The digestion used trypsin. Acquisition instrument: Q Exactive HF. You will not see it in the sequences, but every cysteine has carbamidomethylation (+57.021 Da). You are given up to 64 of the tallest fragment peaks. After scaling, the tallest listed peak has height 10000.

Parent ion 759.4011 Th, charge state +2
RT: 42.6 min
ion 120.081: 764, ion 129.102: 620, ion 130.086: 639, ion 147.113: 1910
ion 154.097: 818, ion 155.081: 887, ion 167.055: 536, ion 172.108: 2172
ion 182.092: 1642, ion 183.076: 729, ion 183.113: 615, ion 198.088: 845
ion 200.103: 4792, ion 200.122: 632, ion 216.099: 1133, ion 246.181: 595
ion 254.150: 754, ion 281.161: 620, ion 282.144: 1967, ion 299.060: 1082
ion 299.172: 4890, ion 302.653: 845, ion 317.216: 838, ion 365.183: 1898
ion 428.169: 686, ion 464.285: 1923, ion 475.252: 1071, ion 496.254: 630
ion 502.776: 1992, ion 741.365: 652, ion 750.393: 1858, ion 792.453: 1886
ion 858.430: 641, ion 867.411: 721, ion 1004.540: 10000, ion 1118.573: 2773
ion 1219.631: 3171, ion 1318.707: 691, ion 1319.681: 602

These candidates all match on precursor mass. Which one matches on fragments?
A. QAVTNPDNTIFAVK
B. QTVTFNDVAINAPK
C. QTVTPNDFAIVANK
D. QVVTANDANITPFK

The answer is A. Matched b and y fragment ions: 12 for A, 1 for B, 1 for C and 1 for D.

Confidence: 99%
Labelled peaks:
- immonium F, 120.081
- y1-H2O, 129.102
- y1-NH3, 130.086
- y1, 147.113
- a2, 172.108
- b2-H2O, 182.092
- b2-NH3, 183.076
- int. TN-H2O, 198.088
- b2, 200.103
- int. TN, 216.099
- y2, 246.181
- b3-H2O, 281.161
- b3-NH3, 282.144
- b3, 299.172
- y3, 317.216
- y4, 464.285
- b5-H2O, 496.254
- y9^2, 502.776
- prec-H2O^2, 750.393
- y7, 792.453
- y9, 1004.540
- y10, 1118.573
- y11, 1219.631
- y12, 1318.707